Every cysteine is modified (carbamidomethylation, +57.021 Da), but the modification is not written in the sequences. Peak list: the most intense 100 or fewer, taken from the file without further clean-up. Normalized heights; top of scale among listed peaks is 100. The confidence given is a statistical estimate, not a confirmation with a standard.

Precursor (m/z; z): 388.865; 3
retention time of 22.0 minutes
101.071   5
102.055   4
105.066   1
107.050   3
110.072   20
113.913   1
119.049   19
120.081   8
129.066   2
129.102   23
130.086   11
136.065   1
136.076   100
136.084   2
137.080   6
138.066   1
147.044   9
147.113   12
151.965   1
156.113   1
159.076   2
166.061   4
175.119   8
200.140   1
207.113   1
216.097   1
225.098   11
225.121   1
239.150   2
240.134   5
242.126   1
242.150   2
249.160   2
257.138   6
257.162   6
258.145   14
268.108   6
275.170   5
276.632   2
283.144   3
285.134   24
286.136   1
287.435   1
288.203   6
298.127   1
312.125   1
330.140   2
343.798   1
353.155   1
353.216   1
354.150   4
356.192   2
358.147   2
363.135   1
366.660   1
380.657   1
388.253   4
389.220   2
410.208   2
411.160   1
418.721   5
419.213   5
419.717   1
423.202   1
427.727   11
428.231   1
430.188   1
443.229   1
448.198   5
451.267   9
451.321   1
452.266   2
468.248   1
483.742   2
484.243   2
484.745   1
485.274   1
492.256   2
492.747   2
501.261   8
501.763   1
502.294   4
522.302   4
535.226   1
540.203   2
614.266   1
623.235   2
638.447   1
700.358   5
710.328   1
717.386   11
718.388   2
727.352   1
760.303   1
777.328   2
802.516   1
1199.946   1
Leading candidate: YFHSQNLQK (firm, 99%)
Theoretical neutral mass: 1163.5724 Da
Explained intensity: 68%
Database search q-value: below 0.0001
Protein match: Protein NDNF (NDNF, Q8TB73)
Location: 517-525
Observed mass: 1163.573 Da
Peak annotations: 147.11 -> y1; 275.17 -> y2; 502.29 -> y4; 717.39 -> y6; 427.73 -> y7(2+); 501.26 -> y8(2+); 448.20 -> b3; 535.23 -> b4; 777.33 -> b6; 129.10 -> y1-H2O; 130.09 -> y1-NH3; 257.16 -> y2-H2O; 258.15 -> y2-NH3; 485.27 -> y4-NH3; 700.36 -> y6-NH3; 418.72 -> y7-H2O(2+); 419.21 -> y7-NH3(2+); 492.26 -> y8-H2O(2+); 492.75 -> y8-NH3(2+); 430.19 -> b3-H2O; 760.30 -> b6-NH3; 380.66 -> b6-NH3(2+); 283.14 -> a2; 216.10 -> int. SQ; 242.15 -> int. LQ; 257.14 -> int. FH-CO; 285.13 -> int. FH; 330.14 -> int. SQN; 353.16 -> int. HSQ; 356.19 -> int. QNL; 101.07 -> immonium Q; 110.07 -> immonium H; 120.08 -> immonium F; 136.08 -> immonium Y; 137.08 -> immonium Y 13C; 286.14 -> int. FH 13C; 419.72 -> y7-NH3(2+) 13C; 428.23 -> y7(2+) 13C; 501.76 -> y8(2+) 13C; 718.39 -> y6 13C
Probable co-eluting peptide: SHEGETAYIR, charge 3, m/z 388.19; its peaks: 175.12 -> y1; 225.10 -> b2; 288.20 -> y2; 411.16 -> b4; 451.27 -> y3; 522.30 -> y4; 540.20 -> b5

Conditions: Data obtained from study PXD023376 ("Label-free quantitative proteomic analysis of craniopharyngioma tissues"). Organism(s): Homo sapiens. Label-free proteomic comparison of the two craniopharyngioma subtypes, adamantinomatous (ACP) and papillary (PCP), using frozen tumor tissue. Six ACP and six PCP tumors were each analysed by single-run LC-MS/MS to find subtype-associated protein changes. Experimental condition: material: tumor tissue; clinical group: adamantinomatous craniopharyngioma. Enzyme: trypsin. Spectra from Q Exactive Plus, fragmentation method HCD.